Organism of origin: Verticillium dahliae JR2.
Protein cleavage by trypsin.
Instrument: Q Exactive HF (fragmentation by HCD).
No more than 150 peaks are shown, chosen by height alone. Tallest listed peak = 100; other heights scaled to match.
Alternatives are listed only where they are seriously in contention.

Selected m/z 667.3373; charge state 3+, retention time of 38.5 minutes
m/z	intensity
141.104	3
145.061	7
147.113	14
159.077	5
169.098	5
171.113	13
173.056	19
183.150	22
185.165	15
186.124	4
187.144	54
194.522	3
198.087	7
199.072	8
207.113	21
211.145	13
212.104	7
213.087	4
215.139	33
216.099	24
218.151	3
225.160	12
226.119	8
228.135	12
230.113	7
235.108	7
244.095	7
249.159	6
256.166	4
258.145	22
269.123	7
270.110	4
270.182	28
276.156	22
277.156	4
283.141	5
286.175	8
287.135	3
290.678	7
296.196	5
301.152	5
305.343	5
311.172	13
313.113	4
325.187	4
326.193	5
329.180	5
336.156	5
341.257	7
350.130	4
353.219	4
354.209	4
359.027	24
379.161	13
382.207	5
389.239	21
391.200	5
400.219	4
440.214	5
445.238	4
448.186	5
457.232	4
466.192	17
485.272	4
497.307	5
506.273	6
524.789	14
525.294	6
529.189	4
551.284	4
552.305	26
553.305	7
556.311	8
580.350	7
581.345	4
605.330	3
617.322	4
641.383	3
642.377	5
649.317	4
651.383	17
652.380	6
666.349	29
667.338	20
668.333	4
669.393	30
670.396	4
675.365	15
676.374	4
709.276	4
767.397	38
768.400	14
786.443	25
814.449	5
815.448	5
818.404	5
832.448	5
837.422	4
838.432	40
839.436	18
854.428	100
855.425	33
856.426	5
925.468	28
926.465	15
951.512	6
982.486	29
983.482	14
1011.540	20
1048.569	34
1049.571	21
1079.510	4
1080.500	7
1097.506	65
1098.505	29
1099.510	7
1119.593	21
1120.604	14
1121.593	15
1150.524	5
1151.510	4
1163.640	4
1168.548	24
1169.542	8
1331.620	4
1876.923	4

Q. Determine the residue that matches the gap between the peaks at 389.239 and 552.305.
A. Gap of 163.066 observed, consistent with residue mass 163.063 for tyrosine (Y).

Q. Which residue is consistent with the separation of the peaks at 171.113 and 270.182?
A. Here the gap is 99.069, a match for valine (V) with its residue mass of 99.068.

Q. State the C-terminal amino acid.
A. Lysine [K].

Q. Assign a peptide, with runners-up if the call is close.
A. IGVVQTAYAN(deam)GASTNYIEK
Est. probability: 0.99
Other contenders: none in contention

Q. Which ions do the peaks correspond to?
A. 145.06 N(deam)G-CO internal; 147.11 y1; 159.08 AS internal; 171.11 b2; 173.06 N(deam)G internal; 198.09 TN-H2O internal; 207.11 AY-CO internal; 212.10 QT-H2O internal; 216.10 TN internal; 228.14 VQ internal; 230.11 QT internal; 235.11 AY internal; 244.10 AN(deam)G internal; 249.16 YI-CO internal; 256.17 GVV internal; 258.15 y2-H2O; 270.18 b3; 276.16 y2; 277.16 YI internal; 283.14 QTA-H2O internal; 301.15 QTA internal; 311.17 VQT-H2O internal; 329.18 VQT internal; 336.16 TAY internal; 379.16 TNY internal; 389.24 y3; 391.20 NYI internal; 400.22 VQTA internal; 466.19 STNY internal; 497.31 b5; 552.31 y4; 553.31 y4 M+1; 580.35 b6-H2O; 649.32 y5-NH3; 651.38 b7-H2O; 652.38 b7-H2O M+1; 667.34 precursor(3+); 669.39 b7; 670.40 b7 M+1; 767.40 y6; 768.40 y6 M+1; 814.45 b8-H2O; 832.45 b8; 854.43 y7; 855.43 y7 M+1; 856.43 y7 M+2; 925.47 y8; 926.47 y8 M+1; 982.49 y9; 983.48 y9 M+1; 1079.51 y10-H2O; 1097.51 y10; 1098.51 y10 M+1; 1099.51 y10 M+2; 1151.51 y11-NH3; 1168.55 y11; 1169.54 y11 M+1; 1331.62 y12